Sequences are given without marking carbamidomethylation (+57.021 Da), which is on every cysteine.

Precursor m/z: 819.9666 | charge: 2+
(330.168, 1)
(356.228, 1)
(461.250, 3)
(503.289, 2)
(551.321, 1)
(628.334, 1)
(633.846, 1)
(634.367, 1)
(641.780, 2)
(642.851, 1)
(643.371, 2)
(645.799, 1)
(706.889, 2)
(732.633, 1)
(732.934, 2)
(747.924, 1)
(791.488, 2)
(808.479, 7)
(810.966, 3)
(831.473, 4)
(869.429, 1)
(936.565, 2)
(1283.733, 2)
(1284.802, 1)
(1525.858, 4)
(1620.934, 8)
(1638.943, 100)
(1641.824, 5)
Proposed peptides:
1. IIEFAEKPKGEHLK (confidence 90%)
Modified residues: none; Molecular formula: C76H123N19O21; Error: +2.8 ppm; Share of listed intensity explained: 77%; Precursor neutral mass: 1637.919 Da
Peak annotations: 503.289 b(4); 706.889 y(12) 2+; 808.479 y(7); 810.966 prec-H2O 2+; 831.473 b(7); 1283.733 y(11); 1525.858 y(13); 1638.943 prec

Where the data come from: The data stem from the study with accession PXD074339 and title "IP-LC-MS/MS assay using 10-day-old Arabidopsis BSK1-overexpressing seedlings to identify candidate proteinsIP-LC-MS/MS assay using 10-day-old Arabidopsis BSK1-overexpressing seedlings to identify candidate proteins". The sample was taken from Arabidopsis thaliana. Seedling proteins extracted in sucrose/Tris buffer, anti-GFP magnetic bead immunoprecipitation, DTT reduction, iodoacetamide alkylation, trypsin digestion; Easy-nLC 1200 coupled to timsTOF Pro LC-MS/MS. The proteins had been digested by trypsin. The instrument in this experiment was timsTOF Pro; ions were fragmented by CID.